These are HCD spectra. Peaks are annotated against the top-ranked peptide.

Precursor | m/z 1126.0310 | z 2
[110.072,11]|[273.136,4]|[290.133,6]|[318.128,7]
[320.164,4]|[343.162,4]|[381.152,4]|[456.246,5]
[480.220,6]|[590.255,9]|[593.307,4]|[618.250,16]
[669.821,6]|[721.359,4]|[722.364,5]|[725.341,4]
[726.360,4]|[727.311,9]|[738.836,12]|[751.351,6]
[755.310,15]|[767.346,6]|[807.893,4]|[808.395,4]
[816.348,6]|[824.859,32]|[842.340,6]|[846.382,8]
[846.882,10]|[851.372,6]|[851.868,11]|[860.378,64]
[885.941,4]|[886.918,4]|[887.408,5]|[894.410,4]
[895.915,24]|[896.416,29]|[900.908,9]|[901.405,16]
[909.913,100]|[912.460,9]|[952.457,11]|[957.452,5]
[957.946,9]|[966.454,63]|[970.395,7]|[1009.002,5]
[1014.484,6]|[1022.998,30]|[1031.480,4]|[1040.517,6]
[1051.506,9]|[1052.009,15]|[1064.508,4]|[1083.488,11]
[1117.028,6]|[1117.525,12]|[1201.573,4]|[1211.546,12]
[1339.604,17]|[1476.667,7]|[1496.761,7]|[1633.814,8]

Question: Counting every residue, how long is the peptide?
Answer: Residue count: 20.

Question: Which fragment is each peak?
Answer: 110.072 -> imm. H; 290.133 -> a2; 318.128 -> b2; 320.164 -> y3; 343.162 -> int GDAV; 381.152 -> int AHGD; 590.255 -> a4; 618.250 -> b4; 727.311 -> a5; 738.836 -> b12²⁺; 755.310 -> b5; 767.346 -> b13²⁺; 816.348 -> b14-NH3²⁺; 824.859 -> b14²⁺; 842.340 -> b6; 851.372 -> b15-H2O²⁺; 851.868 -> b15-NH3²⁺; 860.378 -> b15²⁺; 885.941 -> y17²⁺; 900.908 -> b16-H2O²⁺; 901.405 -> b16-NH3²⁺; 909.913 -> b16²⁺; 912.460 -> y9; 957.452 -> b17-H2O²⁺; 957.946 -> b17-NH3²⁺; 966.454 -> b17²⁺; 970.395 -> b7; 1014.484 -> b18-NH3²⁺; 1022.998 -> b18²⁺; 1040.517 -> y11; 1051.506 -> b19²⁺; 1052.009 -> b19²⁺ 13C; 1083.488 -> b8; 1117.028 -> precursor-H2O²⁺; 1117.525 -> precursor-NH3²⁺; 1211.546 -> b9; 1339.604 -> b11; 1476.667 -> b12; 1496.761 -> y15; 1633.814 -> y16

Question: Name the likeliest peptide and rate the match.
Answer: WMYHHSQLQGAHGDAVILGM
Confidence in the match: firm, 99%